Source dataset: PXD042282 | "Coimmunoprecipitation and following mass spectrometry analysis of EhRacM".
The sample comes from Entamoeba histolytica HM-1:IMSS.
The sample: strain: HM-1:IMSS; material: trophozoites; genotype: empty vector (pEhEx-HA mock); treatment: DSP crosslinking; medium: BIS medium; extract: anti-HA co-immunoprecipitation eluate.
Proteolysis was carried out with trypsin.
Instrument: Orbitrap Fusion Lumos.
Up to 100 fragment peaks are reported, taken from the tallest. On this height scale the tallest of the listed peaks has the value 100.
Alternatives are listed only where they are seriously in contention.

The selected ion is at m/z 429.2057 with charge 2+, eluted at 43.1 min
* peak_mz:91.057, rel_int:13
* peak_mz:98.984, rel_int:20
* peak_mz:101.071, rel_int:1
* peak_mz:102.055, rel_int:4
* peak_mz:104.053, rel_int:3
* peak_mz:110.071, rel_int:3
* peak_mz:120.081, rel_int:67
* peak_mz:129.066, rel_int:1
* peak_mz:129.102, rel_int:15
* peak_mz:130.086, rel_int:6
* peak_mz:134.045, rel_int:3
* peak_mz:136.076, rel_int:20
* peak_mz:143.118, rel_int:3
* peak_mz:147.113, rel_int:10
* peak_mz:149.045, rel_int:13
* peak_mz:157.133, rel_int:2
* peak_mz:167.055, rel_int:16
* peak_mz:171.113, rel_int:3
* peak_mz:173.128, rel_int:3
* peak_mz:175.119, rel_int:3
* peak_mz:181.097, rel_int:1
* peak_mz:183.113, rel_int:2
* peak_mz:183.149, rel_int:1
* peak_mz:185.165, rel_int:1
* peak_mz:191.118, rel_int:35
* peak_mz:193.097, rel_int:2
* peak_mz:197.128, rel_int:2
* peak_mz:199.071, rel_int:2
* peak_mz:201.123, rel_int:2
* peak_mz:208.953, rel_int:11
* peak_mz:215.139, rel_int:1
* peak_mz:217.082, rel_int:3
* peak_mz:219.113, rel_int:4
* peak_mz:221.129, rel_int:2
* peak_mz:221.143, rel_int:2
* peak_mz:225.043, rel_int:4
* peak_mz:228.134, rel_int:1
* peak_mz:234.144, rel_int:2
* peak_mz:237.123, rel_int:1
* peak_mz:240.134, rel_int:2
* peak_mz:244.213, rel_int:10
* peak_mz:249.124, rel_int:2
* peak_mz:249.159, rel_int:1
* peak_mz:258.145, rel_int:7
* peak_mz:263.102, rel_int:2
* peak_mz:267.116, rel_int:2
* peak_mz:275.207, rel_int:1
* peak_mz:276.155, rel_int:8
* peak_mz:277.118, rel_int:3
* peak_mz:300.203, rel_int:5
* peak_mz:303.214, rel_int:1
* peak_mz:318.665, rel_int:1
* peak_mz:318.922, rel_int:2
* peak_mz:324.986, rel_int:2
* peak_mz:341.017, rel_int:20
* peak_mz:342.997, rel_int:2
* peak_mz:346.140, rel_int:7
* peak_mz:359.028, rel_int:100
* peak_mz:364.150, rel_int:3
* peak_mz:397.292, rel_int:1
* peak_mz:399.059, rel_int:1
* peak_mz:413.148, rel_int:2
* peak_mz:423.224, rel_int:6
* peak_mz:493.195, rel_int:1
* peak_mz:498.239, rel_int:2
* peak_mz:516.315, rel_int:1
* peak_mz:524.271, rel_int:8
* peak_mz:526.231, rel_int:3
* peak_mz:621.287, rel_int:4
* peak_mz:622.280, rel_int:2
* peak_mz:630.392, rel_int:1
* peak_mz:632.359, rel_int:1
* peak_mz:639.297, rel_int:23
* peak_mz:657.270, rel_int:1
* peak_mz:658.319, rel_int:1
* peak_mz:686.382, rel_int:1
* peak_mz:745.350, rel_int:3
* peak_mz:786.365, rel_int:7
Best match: AFDTFEK (prob. 99%)
Mods: none | Molecular formula: C40H56N8O13 | Precursor error: +0.2 ppm | Bond coverage: 6 of 6 | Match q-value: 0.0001 | Species: Entamoeba histolytica
Interpreted peaks: 102.055 [immonium E], 120.081 [immonium F], 129.102 [y1-H2O], 130.086 [y1-NH3], 147.113 [y1], 191.118 [a2], 219.113 [b2], 258.145 [y2-H2O], 276.155 [y2], 346.140 [int FDT-H2O], 364.150 [int FDT], 423.224 [y3], 493.195 [int DTFE], 524.271 [y4], 621.287 [y5-H2O], 639.297 [y5], 786.365 [y6]